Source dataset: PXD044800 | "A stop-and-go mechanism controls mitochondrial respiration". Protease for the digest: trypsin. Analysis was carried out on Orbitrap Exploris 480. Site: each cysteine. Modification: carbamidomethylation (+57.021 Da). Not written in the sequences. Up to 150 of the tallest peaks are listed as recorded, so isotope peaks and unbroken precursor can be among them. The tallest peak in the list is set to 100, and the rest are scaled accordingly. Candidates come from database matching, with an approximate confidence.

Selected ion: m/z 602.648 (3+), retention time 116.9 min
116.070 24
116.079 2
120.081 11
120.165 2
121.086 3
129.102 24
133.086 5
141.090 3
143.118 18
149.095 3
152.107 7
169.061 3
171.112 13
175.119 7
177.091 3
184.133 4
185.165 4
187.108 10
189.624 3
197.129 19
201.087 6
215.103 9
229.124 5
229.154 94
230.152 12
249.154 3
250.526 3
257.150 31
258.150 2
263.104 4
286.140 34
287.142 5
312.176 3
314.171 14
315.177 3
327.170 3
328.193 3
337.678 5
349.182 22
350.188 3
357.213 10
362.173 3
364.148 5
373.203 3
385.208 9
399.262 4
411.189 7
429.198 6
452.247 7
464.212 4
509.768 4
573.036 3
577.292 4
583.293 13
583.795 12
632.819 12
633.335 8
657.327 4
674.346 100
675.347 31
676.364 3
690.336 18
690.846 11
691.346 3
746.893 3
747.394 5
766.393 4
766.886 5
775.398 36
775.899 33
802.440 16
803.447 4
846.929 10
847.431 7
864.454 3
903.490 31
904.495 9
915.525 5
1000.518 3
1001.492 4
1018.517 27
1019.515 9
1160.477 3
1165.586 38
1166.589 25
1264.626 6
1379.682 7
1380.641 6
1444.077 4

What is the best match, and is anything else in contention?
LE(me)GIDVFDTKPLDSSR - probable

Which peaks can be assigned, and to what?
120.081 [F immonium], 121.086 [F immonium 13C], 143.118 [int. GI-CO], 171.112 [int. GI], 175.119 [y1], 187.108 [int. DV-CO], 201.087 [int. E(me)G], 215.103 [int. DV], 229.154 [a2], 230.152 [int. TK], 257.150 [b2], 263.104 [int. FD], 286.140 [int. GID], 287.142 [int. GID 13C], 314.171 [b3], 315.177 [b3 13C], 337.678 [y6++], 349.182 [y3], 350.188 [y3 13C], 362.173 [int. DVF], 364.148 [int. FDT], 385.208 [int. GIDV], 429.198 [int. E(me)GID], 452.247 [y8++], 464.212 [y4], 509.768 [y9++], 577.292 [y5], 583.293 [y10++], 583.795 [y10++ 13C], 657.327 [y6-NH3], 674.346 [y6], 675.347 [y6 13C], 690.336 [y12++], 746.893 [y13++], 766.393 [y14-H2O++], 766.886 [y14-NH3++], 775.398 [y14++], 775.899 [y14++ 13C], 802.440 [y7], 803.447 [y7 13C], 846.929 [y15++], 847.431 [y15++ 13C], 903.490 [y8], 904.495 [y8 13C], 1000.518 [y9-H2O], 1001.492 [y9-NH3], 1018.517 [y9], 1019.515 [y9 13C], 1165.586 [y10], 1166.589 [y10 13C], 1379.682 [y12]

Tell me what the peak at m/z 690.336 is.
The annotation at m/z 690.336 is y12++, which stands for the last 12 residues (DVFDTKPLDSSR), charge 2+.

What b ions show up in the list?
b2 and b3.

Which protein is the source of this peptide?
Cytochrome c oxidase subunit 4, mitochondrial (COX4, P04037), residues 75 to 90.